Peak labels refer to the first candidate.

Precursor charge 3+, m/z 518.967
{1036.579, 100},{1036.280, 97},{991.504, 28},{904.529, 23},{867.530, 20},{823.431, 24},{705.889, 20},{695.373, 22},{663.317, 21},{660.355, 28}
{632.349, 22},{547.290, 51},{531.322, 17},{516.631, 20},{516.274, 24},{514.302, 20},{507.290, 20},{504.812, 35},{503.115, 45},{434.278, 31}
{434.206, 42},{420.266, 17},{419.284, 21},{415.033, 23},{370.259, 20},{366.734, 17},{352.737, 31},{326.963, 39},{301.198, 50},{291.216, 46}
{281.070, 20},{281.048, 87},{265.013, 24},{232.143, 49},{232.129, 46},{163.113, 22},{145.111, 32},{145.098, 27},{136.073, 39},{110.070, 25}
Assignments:
- y5+, 547.290
- y2+, 232.143
- y4+, 434.206
- immonium Y, 136.073
- b6++, 504.812
- intact tag, 145.111
- y9+, 991.504
- y6+, 660.355
- y7+, 823.431
- b4++, 366.734
Proposed peptide: (+144.10)-FK(+144.10)PAYLLSDGR, 99%
PTMs: an iTRAQ 4-plex tag on the N-terminus and an iTRAQ 4-plex tag on K2; Elemental formula: C67[13C]6H115N17[15N]2O18; Calculated mass: 1553.8809 Da; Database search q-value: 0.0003; Order taken from the database: F1-K2, P3-A4, S8-D9, G10-R11

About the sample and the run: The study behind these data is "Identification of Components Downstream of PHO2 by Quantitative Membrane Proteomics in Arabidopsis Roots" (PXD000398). Sample species: Arabidopsis thaliana. Recorded for this sample: material: root; fraction: SCX fraction 48. Digestion was done with trypsin. Analysis was carried out on TripleTOF 5600.